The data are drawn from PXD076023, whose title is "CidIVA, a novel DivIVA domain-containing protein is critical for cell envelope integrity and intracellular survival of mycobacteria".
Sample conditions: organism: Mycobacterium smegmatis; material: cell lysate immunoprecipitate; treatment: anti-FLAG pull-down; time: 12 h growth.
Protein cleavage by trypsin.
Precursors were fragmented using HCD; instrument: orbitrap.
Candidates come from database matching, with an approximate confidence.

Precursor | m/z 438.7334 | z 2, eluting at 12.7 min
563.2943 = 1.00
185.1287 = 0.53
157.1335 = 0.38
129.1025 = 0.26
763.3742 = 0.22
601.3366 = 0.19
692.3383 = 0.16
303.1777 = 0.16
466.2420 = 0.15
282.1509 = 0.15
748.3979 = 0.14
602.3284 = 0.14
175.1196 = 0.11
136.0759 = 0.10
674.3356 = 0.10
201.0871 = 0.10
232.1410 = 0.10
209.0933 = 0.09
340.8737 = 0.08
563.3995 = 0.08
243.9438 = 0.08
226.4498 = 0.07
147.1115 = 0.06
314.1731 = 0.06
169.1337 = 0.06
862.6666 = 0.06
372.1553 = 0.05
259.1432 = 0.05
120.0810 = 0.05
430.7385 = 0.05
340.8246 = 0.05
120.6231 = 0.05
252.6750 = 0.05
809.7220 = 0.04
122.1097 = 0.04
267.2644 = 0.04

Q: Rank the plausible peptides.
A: LAEPYAGR, probability 99%

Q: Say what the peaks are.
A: 136.08 (Y immonium), 157.13 (a2), 175.12 (y1), 185.13 (b2), 201.09 (internal-AE), 232.14 (y2), 282.15 (y5^2), 303.18 (y3), 314.17 (b3), 466.24 (y4), 563.29 (y5), 692.34 (y6), 763.37 (y7)

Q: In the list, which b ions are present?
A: b2 and b3.

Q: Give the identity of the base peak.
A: m/z 563.2943 = y5; the last 5 residues (PYAGR), charge 1+.

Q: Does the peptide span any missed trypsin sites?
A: There are none.